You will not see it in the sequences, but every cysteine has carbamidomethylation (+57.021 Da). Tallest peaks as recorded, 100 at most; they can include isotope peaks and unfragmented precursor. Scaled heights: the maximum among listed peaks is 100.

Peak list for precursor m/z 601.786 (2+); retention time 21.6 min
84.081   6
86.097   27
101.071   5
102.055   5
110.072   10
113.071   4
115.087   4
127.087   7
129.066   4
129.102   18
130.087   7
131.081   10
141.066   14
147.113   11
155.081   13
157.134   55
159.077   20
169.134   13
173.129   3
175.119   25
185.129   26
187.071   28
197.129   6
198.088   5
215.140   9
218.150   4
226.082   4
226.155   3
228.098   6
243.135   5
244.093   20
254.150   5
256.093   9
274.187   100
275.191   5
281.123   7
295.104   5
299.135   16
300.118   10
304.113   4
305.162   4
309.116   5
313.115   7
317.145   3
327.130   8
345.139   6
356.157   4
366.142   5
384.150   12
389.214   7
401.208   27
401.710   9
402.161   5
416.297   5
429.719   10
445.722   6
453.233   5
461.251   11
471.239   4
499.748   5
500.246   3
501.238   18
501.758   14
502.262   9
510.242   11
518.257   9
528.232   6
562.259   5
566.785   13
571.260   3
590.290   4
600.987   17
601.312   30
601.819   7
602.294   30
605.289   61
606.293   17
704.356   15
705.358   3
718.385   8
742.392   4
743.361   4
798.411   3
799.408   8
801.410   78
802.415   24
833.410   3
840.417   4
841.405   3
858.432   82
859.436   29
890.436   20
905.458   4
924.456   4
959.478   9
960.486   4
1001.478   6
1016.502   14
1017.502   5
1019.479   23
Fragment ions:
102.055 → imm(E)
127.087 → internal-GP-CO
155.081 → internal-GP
159.077 → a2
169.134 → internal-PV-CO
175.119 → y1
187.071 → b2
197.129 → internal-PV
226.082 → b3-H2O
244.093 → b3
254.150 → internal-GPV
274.187 → y2
275.191 → y2 M+1
317.145 → a4
327.130 → b4-H2O
345.139 → b4
384.150 → b5-H2O
389.214 → y3
401.208 → y7^2
401.710 → y7^2 M+1
402.161 → b5
429.719 → y8^2
471.239 → y9-H2O^2
499.748 → y10-H2O^2
500.246 → y4-H2O
518.257 → y4
528.232 → internal-PVSED
605.289 → y5
606.293 → y5 M+1
704.356 → y6
705.358 → y6 M+1
801.410 → y7
802.415 → y7 M+1
840.417 → y8-H2O
841.405 → y8-NH3
858.432 → y8
859.436 → y8 M+1
959.478 → y9
960.486 → y9 M+1
1016.502 → y10
1017.502 → y10 M+1
Proposed peptides:
* ADGTGPVSEDVR [0.99]
Modified residues: none
Calculated mass: 1201.5575 Da
Explained intensity: 55%
Bonds covered: 10 of 11
Precursor neutral mass: 1201.557 Da
Apparently also in the isolation window: ALEGDKEWGAK [z=2] - y1 147.113, b2 185.129, y2 218.150, y4 461.251, y5 590.290, y6 718.385, b7 743.361, y7 833.410, y8 890.436, y9 1019.479

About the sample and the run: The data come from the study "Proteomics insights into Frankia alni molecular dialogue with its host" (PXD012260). Sampled organism(s): Frankia alni ACN14a. Protease: trypsin. Spectra from Q Exactive.